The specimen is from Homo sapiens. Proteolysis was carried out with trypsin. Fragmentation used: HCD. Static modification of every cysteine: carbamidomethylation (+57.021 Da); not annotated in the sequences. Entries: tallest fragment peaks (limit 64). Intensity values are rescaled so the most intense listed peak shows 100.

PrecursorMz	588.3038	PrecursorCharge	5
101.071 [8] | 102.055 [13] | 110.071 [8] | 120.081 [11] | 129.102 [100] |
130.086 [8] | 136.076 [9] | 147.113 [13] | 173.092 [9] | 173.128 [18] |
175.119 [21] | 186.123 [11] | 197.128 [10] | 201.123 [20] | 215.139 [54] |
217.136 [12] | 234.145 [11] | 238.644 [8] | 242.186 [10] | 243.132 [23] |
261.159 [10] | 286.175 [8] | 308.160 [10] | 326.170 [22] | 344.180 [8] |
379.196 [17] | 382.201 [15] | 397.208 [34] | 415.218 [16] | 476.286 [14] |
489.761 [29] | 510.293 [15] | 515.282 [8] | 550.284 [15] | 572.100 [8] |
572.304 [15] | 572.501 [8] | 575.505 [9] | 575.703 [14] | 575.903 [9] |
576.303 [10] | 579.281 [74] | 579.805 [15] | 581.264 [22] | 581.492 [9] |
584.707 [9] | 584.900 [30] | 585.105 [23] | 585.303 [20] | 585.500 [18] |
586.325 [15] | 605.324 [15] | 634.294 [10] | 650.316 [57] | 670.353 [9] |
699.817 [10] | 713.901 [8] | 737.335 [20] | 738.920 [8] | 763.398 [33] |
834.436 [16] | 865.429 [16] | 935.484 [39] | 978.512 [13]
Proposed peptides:
* KLNVTEQEKIDKLMIEM[+15.9949]DGTENKSK | 0.85
Mods: oxidation on M17 | Elemental formula: C123H213N33O45S2 | Calculated mass: 2936.4835 Da | Mass error: -0.3 ppm | Source protein: Alpha-enolase (ENO1, P06733) | Species: Homo sapiens | Residues the ladder does not order: K1-L2, N3-K12, I15-D18, G19-T20, N22-K23
Fragment matches: y1-H2O = 129.10; y7 = 763.40; precursor-NH3^5 = 584.90; precursor-NH3^5 isotope = 585.11; precursor-NH3^5 2nd isotope = 585.30; precursor-NH3^5 3rd isotope = 585.50; y5 = 605.32; y7++ = 382.20; precursor-CH4SO^5 isotope = 575.70; y4 = 476.29; y1 = 147.11; immonium E = 102.06; y2 = 234.15; y12++ = 699.82; y11++ = 634.29; b2 = 242.19; precursor-CH4SO^5 = 575.51; precursor-CH4SO^5 2nd isotope = 575.90; precursor-H2O^5 = 584.71; immonium Q = 101.07; b12++ = 713.90; y1-NH3 = 130.09; y4++ = 238.64